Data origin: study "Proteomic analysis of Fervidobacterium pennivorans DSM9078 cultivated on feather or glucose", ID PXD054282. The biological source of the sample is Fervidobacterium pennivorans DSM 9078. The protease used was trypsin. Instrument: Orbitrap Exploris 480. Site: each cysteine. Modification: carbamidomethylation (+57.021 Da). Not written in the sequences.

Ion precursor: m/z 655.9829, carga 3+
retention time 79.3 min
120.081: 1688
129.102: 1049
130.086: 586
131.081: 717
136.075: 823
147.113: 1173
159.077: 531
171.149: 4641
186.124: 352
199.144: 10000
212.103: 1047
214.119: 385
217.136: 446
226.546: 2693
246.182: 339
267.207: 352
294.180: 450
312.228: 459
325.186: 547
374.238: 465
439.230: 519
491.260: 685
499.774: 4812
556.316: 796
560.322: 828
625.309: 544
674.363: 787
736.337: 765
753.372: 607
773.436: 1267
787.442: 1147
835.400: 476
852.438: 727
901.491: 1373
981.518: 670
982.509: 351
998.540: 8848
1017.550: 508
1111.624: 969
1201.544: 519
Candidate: SAVNFFVSFRPDKDYSS, probability 0.45
Neutral mass: 1964.927 Da
Annotation:
imm. F	120.081
a2	131.081
imm. Y	136.075
b2	159.077
b8-NH3	835.400
b8	852.438
y10	1201.544